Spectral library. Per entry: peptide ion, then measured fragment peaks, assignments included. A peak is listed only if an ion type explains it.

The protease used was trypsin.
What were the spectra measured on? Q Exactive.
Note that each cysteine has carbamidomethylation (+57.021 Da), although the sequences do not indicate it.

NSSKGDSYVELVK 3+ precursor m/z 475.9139
102.056=11 imm(E)
129.103=65 y1-H2O
130.087=23 y1-NH3
136.076=100 imm(Y)
147.113=41 y1
185.166=7 internal-LV-CO
201.125=10 internal-VE-CO
213.161=2 internal-LV
215.140=15 internal-EL-CO
216.135=4 internal-SK
223.108=5 internal-SY-CO
225.124=2 internal-EL-H2O
228.171=4 y2-H2O
229.119=29 internal-VE
235.145=5 internal-YV-CO
243.134=13 internal-EL
246.182=27 y2
251.102=1 internal-SY
263.140=3 internal-YV
301.152=2 internal-KGD
342.204=17 internal-VEL
359.265=17 y3
388.181=4 internal-SKGD
392.179=4 internal-YVE
423.152=1 internal-GDSY
457.206=2 b5-NH3
470.298=12 y4-H2O
488.309=29 y4
505.258=1 y9^2+
587.377=25 y5
658.280=1 b7-H2O
676.289=2 b7
750.438=2 y6
837.476=2 y7
1009.513=7 y9
Estimated probability: 99%

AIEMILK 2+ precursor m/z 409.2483
102.056=5 imm(E)
104.054=3 imm(M)
129.103=26 y1-H2O
130.087=16 y1-NH3
147.113=36 y1
157.134=100 a2
185.129=12 b2
199.181=6 internal-IL-CO
215.140=7 internal-IE-CO
217.138=7 internal-MI-CO
227.176=3 internal-IL
233.096=22 internal-EM-CO
242.186=6 y2-H2O
243.081=6 internal-EM-H2O
243.135=7 internal-IE
245.132=7 internal-MI
260.198=36 y2
261.091=49 internal-EM
314.172=2 b3
356.164=7 internal-IEM-H2O
373.283=9 y3
374.177=21 internal-IEM
504.321=7 y4
615.359=8 y5-H2O
633.368=19 y5
746.455=2 y6
Estimated probability: 99%

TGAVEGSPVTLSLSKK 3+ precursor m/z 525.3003
101.071=5 internal-GA-CO
102.056=10 imm(E)
129.066=4 internal-GA
129.103=67 y1-H2O
130.087=17 y1-NH3
143.118=21 internal-AV-CO
147.113=23 y1
159.077=100 b2
169.061=5 internal-EG-H2O
169.134=32 internal-PV-CO
171.114=9 internal-AV
173.129=9 internal-VT-CO
183.113=5 internal-VT-H2O
185.092=15 internal-SP
187.072=7 internal-EG
187.145=10 internal-TL-CO
197.129=17 internal-PV
201.124=24 internal-VT
212.104=4 b3-H2O
215.140=15 internal-TL
228.135=5 internal-GAV
229.118=13 internal-VE
230.112=46 b3
242.115=2 internal-GSP
256.093=6 internal-EGS-H2O
274.104=2 internal-EGS
275.209=10 y2
280.167=8 internal-PVT-H2O
284.160=7 internal-SPV
286.139=6 internal-VEG
288.156=3 internal-SLS
298.177=12 internal-PVT
301.188=3 a4
302.171=3 internal-TLS
329.181=7 b4
329.219=3 y6-H2O^2+
362.241=21 y3
475.324=10 y4
497.233=2 b6-H2O
530.332=2 y10^2+
562.359=34 y5
584.267=7 b7-H2O
602.276=2 b7
614.348=3 y12-H2O^2+
675.440=20 y6
758.479=2 y7-H2O
776.490=63 y7
875.554=12 y8
972.607=58 y9
1059.659=2 y10
1098.672=3 y11-H2O
1116.657=11 y11
Estimated probability: 99%

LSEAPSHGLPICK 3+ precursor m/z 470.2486
101.108=7 imm(K)
102.056=14 imm(E)
110.072=31 imm(H)
129.103=100 y1-H2O
130.087=32 y1-NH3
133.043=67 imm(C(cam))
147.113=43 y1
173.129=20 a2
183.114=13 b2-H2O
201.124=16 b2
290.116=7 y2-NH3
307.145=53 y2
312.156=18 b3-H2O
420.229=3 y3
517.281=33 y4
540.288=4 y10^2+
687.384=8 y6
779.367=4 b8
824.445=19 y7
911.487=4 y8
Estimated probability: 99%

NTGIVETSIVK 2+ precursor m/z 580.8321
102.056=9 imm(E)
129.103=20 y1-H2O
130.087=17 y1-NH3
141.066=3 internal-TG-H2O
143.118=7 internal-GI-CO
147.113=26 y1
159.077=6 internal-TG
171.113=4 internal-GI
173.129=8 internal-SI-CO
185.165=5 internal-IV-CO
188.103=43 a2
198.088=14 b2-H2O
199.072=18 b2-NH3
201.124=18 internal-SI
213.159=4 internal-IV
216.099=100 b2
229.119=18 internal-VE
246.182=24 y2
254.150=2 internal-TGI-H2O
255.109=17 b3-H2O
256.092=7 b3-NH3
270.182=4 internal-GIV
272.161=2 internal-TGI
273.120=22 b3
284.161=7 internal-TSI-H2O
300.120=9 internal-ETS-H2O
302.172=5 internal-TSI
312.155=6 internal-VET-H2O
318.130=3 internal-ETS
330.167=3 internal-VET
359.265=4 y3
417.200=5 internal-VETS
431.214=5 internal-ETSI
446.299=11 y4
547.348=23 y5
676.388=25 y6
757.440=2 y7-H2O
775.458=50 y7
888.542=5 y8
945.561=22 y9
Estimated probability: 99%

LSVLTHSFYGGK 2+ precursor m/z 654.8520
110.072=100 imm(H)
120.081=7 imm(F)
129.103=29 y1-H2O
130.086=22 y1-NH3
136.076=58 imm(Y)
147.113=24 y1
173.129=17 a2
183.113=10 b2-H2O
185.165=9 internal-VL-CO
186.124=3 y2-H2O
187.108=12 y2-NH3
201.124=22 b2
204.135=16 y2
213.160=3 internal-VL
215.140=5 internal-LT
225.098=8 internal-HS
235.105=2 internal-SF
239.114=13 internal-TH
261.155=26 y3
282.181=24 b3-H2O
300.191=8 b3
308.134=2 internal-THS-H2O
326.147=4 internal-THS
352.197=3 internal-LTH
389.188=2 y7-H2O^2+
398.192=10 y7^2+
424.219=17 y4
439.228=3 internal-LTHS
448.716=8 y8^2+
505.257=2 y9^2+
571.286=13 y5
598.312=2 y11^2+
645.841=2 precursor-H2O^2+
658.320=40 y6
777.366=3 y7-H2O
795.383=21 y7
878.419=3 y8-H2O
896.426=42 y8
1009.507=14 y9
Estimated probability: 99%